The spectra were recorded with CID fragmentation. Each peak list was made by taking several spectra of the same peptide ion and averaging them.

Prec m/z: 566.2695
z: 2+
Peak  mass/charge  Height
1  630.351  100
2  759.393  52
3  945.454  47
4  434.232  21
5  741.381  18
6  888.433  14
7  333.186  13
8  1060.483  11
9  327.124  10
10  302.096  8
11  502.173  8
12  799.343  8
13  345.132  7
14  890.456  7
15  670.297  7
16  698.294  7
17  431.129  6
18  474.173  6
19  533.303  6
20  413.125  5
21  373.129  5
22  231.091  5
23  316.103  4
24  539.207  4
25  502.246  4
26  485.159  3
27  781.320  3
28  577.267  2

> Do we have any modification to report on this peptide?
Yes, the peptide carries deamidation on N2.

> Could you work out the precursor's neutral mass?
By the relation M = (m/z − 1.00728) × 2, M is 1130.524 Da.

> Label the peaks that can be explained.
302.10: int N(deam)GE, 333.19: y2+, 345.13: a4+, 373.13: b4+, 431.13: int N(deam)GEE, 434.23: y3+, 474.17: a5+, 502.17: b5+, 533.30: y4+, 630.35: y5+, 670.30: a7+, 698.29: b7+, 741.38: y6-H2O+, 759.39: y6+, 781.32: b8-H2O+, 799.34: b8+, 888.43: y7+, 945.45: y8+, 1060.48: y9+

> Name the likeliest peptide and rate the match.
- AN(deam)GEEPVTWK, probability 0.99

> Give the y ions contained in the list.
y2, y3, y4, y5, y6, y7, y8 and y9.